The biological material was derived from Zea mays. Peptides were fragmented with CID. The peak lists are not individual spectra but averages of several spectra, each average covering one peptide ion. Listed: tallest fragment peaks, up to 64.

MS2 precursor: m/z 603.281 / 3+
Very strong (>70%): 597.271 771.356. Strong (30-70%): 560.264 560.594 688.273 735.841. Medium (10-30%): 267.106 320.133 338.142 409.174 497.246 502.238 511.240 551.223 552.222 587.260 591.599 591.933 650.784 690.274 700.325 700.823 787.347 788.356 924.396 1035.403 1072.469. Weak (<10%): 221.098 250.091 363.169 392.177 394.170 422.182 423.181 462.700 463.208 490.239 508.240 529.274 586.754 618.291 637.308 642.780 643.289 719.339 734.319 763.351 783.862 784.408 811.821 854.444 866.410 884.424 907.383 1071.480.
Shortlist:
1. EHAAVQTFHVHESC[Carbamidomethyl]R [0.99]
Mods: carbamidomethylation on C14
Chemical formula: C76H114N26O24S
Bond coverage: 12 of 14
Annotated peaks: [(267.11, "b(2)+"), (320.13, "b(3)-H2O+"), (338.14, "b(3)+"), (394.17, "y(6)++"), (409.17, "b(4)+"), (422.18, "y(3)+"), (462.70, "y(7)++"), (463.21, "y(7)++ iso1"), (490.24, "b(5)-H2O+"), (502.24, "b(9)-H2O++"), (508.24, "b(5)+"), (511.24, "b(9)++"), (551.22, "y(4)+"), (560.26, "y(14)+++"), (560.59, "y(14)+++ iso1"), (586.75, "y(9)++"), (597.27, "precursor-H2O+++"), (618.29, "b(6)-H2O+"), (650.78, "y(10)++"), (688.27, "y(5)+"), (700.33, "y(11)++"), (700.82, "y(11)++ iso1"), (719.34, "b(7)-H2O+"), (735.84, "y(12)++"), (771.36, "y(13)++"), (787.35, "y(6)+"), (866.41, "b(8)-H2O+"), (884.42, "b(8)+"), (907.38, "y(7)-NH3+"), (924.40, "y(7)+"), (1071.48, "y(8)+")]